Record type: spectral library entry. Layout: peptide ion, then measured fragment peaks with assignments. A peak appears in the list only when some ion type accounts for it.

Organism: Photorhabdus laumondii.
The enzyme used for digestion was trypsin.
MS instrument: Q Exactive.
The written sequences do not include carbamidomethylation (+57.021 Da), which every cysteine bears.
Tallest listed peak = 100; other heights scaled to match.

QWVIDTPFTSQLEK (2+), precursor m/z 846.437
120.081 7 imm F
129.103 11 y1-H2O
130.087 8 y1-NH3
147.113 14 y1
159.092 6 imm W
185.165 10 internal VI-CO
213.160 6 internal VI
217.082 8 internal DT
229.119 7 internal ID
245.128 4 internal PF
258.142 9 y2-H2O
276.156 7 y2
286.157 7 internal WV
287.150 74 a2
297.134 46 b2-H2O
298.116 27 b2-NH3
315.145 72 b2
328.192 7 internal VID
330.165 9 internal IDT
346.176 6 internal TPF
389.241 11 y3
396.204 33 b3-H2O
397.187 59 b3-NH3
414.213 54 b3
475.254 5 y8²⁺
500.277 5 y4-NH3
509.288 11 b4-H2O
517.299 10 y4
561.267 10 internal PFTSQ
562.263 5 internal PFTSQ 13C
604.332 20 y5
624.317 20 b5-H2O
674.353 8 internal PFTSQL
705.378 20 y6
725.364 10 b6-H2O
726.351 9 b6-NH3
837.431 45 precursor-H2O²⁺
852.448 9 y7
931.488 5 y8-H2O
949.499 100 y8
1050.547 60 y9
1147.567 12 y10-H2O
1165.575 74 y10
1260.658 7 y11-H2O
1278.660 73 y11
1285.624 5 b11-H2O
1377.729 49 y12
Confidence: 99%

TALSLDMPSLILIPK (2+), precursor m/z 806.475
129.103 8 y1-H2O
145.097 36 a2
147.113 9 y1
173.092 100 b2
173.128 10 internal LS-CO
201.124 25 internal LS
226.155 9 y2-H2O
244.166 85 y2
268.166 4 b3-H2O
272.161 4 internal ALS
280.166 4 internal PSL-H2O
286.176 30 b3
298.176 8 internal PSL
316.151 17 internal SLD
355.198 42 b4-H2O
357.250 16 y3
373.208 26 b4
411.262 15 internal PSLI
429.234 15 internal LSLD
468.284 8 b5-H2O
470.334 12 y4
524.346 37 internal PSLIL
583.418 4 y5
637.431 33 internal PSLILI
714.350 5 b7-H2O
783.533 4 y7
880.587 64 y8
1011.635 19 y9
1126.656 42 y10
1239.741 18 y11
1326.774 28 y12
Confidence: 99%

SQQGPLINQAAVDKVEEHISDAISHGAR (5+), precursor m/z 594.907
211.144 12 internal PL
216.098 100 b2
243.109 26 internal NQ
264.138 11 y5²⁺
268.165 24 internal GPL
303.178 18 y3
314.146 12 internal QQG
327.129 9 b3-NH3
344.157 18 b3
356.197 16 y7²⁺
401.178 11 b4
440.237 19 y4
457.229 12 y9²⁺
513.771 14 y10²⁺
527.269 49 y5
582.302 15 y11²⁺
588.626 16 y16³⁺
621.650 20 y17³⁺
640.353 21 y6
645.329 45 y18³⁺
646.819 11 y12²⁺
669.009 47 y19³⁺
711.385 25 y7
711.694 14 y20³⁺
749.709 68 y21³⁺
760.875 24 y14²⁺
787.405 39 y22³⁺
824.923 14 y15²⁺
825.097 16 y23³⁺
825.429 35 y23³⁺ 13C
826.420 26 y8
857.448 11 y24³⁺
882.439 38 y16²⁺
913.449 95 y9
931.972 21 y17²⁺
967.491 28 y18²⁺
1003.010 32 y19²⁺
1026.535 22 y10
Confidence: 99%

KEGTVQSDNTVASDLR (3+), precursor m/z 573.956
173.129 5 internal TV-CO
175.119 9 y1
198.088 3 internal QS-H2O
201.124 4 internal TV
203.067 3 internal SD
216.098 5 internal QS
228.134 3 internal VQ
240.134 5 b2-H2O
258.146 3 b2
271.176 3 y2-NH3
288.203 59 y2
403.230 4 y3
416.215 5 b4
490.263 20 y4
497.273 5 b5-H2O
515.284 13 b5
521.744 15 b10-H2O²⁺
530.750 13 b10²⁺
561.300 100 y5
626.315 3 b6-NH3
643.343 10 b6
660.368 32 y6
730.371 3 b7
761.415 9 y7
845.401 11 b8
857.448 3 y8-H2O
858.435 3 y8-NH3
875.458 7 y8
959.443 10 b9
1042.482 11 b10-H2O
1059.511 3 y10-H2O
1060.493 15 b10
1077.515 3 y10
Confidence: 99%

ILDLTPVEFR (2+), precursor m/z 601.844
84.045 5 imm E-H2O
86.097 100 imm L/I
102.056 6 imm E
120.081 11 imm F
169.134 3 internal PV-CO
175.119 9 y1
187.144 3 internal LT-CO
197.129 4 internal PV
199.181 42 a2
201.124 4 internal LD-CO
215.139 6 internal LT
227.175 15 b2
229.118 7 internal LD
312.155 3 internal DLT-H2O
322.188 9 y2
324.179 2 y5²⁺
330.166 4 internal DLT
342.203 24 b3
443.251 3 internal LDLT
630.321 2 y5-NH3
647.352 43 y5
748.400 19 y6
861.484 13 y7
959.485 2 y8-NH3
976.511 41 y8
1089.597 7 y9
Confidence: 99%